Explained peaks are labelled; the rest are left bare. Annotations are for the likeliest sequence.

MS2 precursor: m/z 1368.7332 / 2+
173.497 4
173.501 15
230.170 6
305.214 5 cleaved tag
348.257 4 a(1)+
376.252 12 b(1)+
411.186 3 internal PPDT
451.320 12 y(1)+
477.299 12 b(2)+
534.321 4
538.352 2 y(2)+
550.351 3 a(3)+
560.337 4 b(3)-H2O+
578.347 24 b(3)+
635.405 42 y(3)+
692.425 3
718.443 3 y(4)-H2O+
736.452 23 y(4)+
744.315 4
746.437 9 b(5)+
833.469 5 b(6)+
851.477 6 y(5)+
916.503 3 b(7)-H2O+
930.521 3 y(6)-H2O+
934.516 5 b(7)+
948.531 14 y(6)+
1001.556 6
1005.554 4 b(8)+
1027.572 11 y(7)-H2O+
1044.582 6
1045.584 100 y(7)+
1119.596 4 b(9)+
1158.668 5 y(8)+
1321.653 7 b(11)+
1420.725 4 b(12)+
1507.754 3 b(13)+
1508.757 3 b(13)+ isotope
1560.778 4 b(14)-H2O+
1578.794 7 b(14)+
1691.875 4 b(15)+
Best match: (tmtpro)-ATTPASTANSDVSAIPPDTPSK(tmtpro)
Chance of being right: 0.99
Mods: a TMTpro tag on the N-terminus and a TMTpro tag on K22; Monoisotopic mass: 2735.4474 Da; Precursor error: +1.6 ppm; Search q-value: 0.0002; From protein: C-Jun-amino-terminal kinase-interacting protein 4 (Spag9, A0A0G2K6E8); Measured neutral mass: 2735.452 Da; Residues whose order the peaks leave open: P4-A5, S10-D11

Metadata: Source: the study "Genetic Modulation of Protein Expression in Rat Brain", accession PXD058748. The sample under study is from Rattus norvegicus. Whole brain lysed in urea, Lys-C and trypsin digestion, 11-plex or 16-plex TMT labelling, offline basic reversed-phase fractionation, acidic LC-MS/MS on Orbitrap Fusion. Recorded for this sample: material: whole brain. Enzymatic digestion was performed using trypsin. The measurements used Orbitrap Fusion as the mass spectrometer and HCD for fragmentation.